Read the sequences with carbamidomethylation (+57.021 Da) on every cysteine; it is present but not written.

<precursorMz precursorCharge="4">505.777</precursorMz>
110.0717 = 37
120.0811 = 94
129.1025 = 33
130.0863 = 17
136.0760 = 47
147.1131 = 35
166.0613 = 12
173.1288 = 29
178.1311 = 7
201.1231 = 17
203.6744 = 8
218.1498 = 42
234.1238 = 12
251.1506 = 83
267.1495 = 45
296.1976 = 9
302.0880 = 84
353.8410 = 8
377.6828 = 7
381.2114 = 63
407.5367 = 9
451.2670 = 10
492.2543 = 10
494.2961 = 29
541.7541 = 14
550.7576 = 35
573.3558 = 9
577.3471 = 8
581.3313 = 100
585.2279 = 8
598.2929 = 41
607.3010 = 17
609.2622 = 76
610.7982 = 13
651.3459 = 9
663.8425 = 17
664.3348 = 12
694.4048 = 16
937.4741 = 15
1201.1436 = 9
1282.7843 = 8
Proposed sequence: LHNEDPGIHSLLLSLYAK (99%)
Mods: none | Monoisotopic mass: 2019.0789 Da | Measured neutral mass: 2019.079 Da
Peaks accounted for:
147.11 → y1
218.15 → y2
381.21 → y3
494.30 → y4
581.33 → y5
694.40 → y6
251.15 → b2
609.26 → b5
550.76 → b10^2
607.30 → b11^2
663.84 → b12^2
129.10 → y1-H2O
130.09 → y1-NH3
201.12 → y2-NH3
541.75 → b10-H2O^2
598.29 → b11-H2O^2
451.27 → int. IHSL
492.25 → int. PGIHS
110.07 → imm(H)
136.08 → imm(Y)

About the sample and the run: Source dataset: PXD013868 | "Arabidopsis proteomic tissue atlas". This one is from Arabidopsis thaliana. The proteins underwent trypsin digestion. Instrument: Q Exactive HF (fragmentation by HCD).